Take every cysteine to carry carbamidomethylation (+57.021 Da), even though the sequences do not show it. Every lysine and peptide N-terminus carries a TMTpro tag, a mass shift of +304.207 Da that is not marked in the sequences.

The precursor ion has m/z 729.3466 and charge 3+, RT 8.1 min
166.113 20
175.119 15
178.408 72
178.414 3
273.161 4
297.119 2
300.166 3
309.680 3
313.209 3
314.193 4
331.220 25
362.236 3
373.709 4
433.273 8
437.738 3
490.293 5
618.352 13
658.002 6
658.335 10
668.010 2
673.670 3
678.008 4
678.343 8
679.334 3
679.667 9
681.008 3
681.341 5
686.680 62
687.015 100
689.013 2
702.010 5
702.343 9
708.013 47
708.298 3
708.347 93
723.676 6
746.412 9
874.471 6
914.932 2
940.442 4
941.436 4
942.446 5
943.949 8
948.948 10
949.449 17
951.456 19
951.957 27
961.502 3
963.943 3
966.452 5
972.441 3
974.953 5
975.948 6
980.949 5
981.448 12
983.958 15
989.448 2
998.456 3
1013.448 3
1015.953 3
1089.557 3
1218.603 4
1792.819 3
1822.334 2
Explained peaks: y1 +R (175.119), y2 +R (331.220), y2^2+ (166.113), y4^2+ +VD (273.161), b1 +G (362.236), b2 +A (433.273), b3 +G (490.293), b4 +Q (618.352), b5 +Q (746.412), b6 +Q (874.471), b7 +S (961.502), b8 +Q (1089.557), b9 +E (1218.603), y2-H2O (313.209), y2-NH3 (314.193), prec-CH4SO^3+ (708.013), prec-NH3^3+ (723.676), prec-CH4SO^3+ isotope (708.347)
Possible identities:
1. GAGQQQSQEM(ox)M(ox)EVDRR	0.99
Modified residues: oxidation on M10 and oxidation on M11
Calculated mass: 2185.0177 Da
Matched intensity: 36%
Backbone bonds with an ion: 12 of 15
Protein: Protein phosphatase 1 regulatory subunit 7 (PPP1R7, Q15435)
Residues: 6-21
Order not shown by the fragments: M10-E12, V13-D14

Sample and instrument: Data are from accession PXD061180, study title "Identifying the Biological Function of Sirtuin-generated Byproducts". The sample analysed here came from Homo sapiens. Sample conditions: strain: HCT116; material: cell lysate; extract: soluble fraction after 48-58 °C heat gradient; multiplexed treatments: water control, O-acetyl-ADP-ribose, ADP-ribose, nicotinamide, NAD, AMP (1 mM each). Enzyme used for proteolysis: trypsin. These are HCD spectra acquired on Orbitrap Fusion Lumos.